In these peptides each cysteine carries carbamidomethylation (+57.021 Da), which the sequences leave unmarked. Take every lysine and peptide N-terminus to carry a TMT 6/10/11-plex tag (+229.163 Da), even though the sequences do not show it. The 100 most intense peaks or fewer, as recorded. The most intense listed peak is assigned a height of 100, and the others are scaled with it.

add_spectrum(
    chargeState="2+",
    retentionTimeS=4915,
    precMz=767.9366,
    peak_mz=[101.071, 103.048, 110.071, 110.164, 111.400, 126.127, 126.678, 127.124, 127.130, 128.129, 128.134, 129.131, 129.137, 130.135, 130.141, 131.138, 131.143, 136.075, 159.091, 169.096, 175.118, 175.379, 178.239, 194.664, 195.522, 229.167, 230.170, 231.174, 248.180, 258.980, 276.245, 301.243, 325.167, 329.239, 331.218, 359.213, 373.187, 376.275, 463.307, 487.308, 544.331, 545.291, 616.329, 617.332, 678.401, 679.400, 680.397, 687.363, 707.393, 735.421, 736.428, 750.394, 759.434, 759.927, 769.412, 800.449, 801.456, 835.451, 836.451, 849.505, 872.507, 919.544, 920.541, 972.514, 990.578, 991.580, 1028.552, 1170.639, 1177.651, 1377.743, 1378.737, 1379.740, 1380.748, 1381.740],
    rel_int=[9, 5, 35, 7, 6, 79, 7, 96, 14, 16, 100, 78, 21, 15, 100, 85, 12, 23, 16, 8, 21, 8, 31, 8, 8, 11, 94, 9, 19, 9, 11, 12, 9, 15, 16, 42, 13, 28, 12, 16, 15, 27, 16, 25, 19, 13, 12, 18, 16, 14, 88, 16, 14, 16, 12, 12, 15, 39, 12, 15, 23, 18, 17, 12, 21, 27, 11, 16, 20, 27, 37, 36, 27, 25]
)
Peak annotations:
y1+ +K: 376.275
y2+ +S: 463.307
y4+ +NT: 678.401
y5+ +G: 735.421
y7+ +AL: 919.544
y8+ +A: 990.578
b1+ +E: 359.213
b2+ +W: 545.291
b3+ +A: 616.329
b4+ +A: 687.363
b5+ +L: 800.449
a1+: 331.218
Imm-W: 159.091
intact tag: 230.170
reporter ion: 126.127
reporter ion: 127.124
reporter ion: 127.130
reporter ion: 128.129
reporter ion: 128.134
reporter ion: 129.131
reporter ion: 129.137
reporter ion: 130.135
reporter ion: 130.141
reporter ion: 131.138
reporter ion: 131.143
intact tag M+1: 231.174
y4+ M+1: 679.400
y7+ M+1: 920.541
Best hit: EWAALGNTSK
Posterior probability: 99%
Chemical formula: C63[13C]8H113N15[15N]2O20 | Precursor error: +1.9 ppm | Species: Felis catus | Observed mass: 1533.859 Da | Residues the ladder does not order: N7-T8

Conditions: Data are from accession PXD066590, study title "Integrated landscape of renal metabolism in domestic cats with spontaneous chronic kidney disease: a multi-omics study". The biological material was derived from Felis catus. Sample details: material: kidney cortex. The digest was prepared with trypsin. Which instrument? Orbitrap Fusion Lumos.